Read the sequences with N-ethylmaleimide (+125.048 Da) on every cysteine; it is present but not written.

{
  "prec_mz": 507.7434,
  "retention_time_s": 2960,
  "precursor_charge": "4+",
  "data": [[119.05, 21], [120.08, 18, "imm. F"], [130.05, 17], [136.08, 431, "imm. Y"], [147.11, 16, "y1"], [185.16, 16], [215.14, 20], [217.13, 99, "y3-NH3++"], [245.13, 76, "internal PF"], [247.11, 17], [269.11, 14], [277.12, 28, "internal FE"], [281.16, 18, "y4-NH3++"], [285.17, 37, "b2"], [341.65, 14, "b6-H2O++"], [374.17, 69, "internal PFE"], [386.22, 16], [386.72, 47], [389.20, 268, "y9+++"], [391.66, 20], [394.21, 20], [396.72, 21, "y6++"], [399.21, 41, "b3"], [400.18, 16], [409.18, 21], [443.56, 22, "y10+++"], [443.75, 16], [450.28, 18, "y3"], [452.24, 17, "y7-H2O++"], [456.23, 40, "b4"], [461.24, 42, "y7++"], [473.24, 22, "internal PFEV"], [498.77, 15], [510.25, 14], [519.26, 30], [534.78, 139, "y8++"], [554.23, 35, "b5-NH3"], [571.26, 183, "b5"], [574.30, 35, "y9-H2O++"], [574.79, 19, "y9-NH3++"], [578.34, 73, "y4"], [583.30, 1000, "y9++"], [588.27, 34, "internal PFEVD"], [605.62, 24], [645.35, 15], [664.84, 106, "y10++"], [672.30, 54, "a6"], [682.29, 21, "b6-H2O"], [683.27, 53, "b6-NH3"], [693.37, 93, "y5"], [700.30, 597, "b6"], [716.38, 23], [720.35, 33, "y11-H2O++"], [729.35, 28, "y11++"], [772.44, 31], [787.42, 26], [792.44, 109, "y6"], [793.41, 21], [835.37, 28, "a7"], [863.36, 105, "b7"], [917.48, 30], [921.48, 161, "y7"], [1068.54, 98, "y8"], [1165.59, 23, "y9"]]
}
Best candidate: RQNGDEYPFEVDQFRK
Confidence in the match: 0.99
Mods: none
Calculated mass: 2026.9497 Da
Share of listed intensity explained: 90%
Residues whose order the peaks leave open: R1-Q2, F14-R15

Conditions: The study covers Yarrowia lipolytica and Rhodotorula toruloides. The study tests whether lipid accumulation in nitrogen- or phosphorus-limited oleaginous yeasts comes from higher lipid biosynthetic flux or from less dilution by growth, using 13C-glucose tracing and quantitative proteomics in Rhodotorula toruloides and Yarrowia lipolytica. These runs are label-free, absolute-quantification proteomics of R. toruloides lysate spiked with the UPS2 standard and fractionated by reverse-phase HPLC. Digestion enzyme: trypsin. For these spectra the fragmentation method was HCD.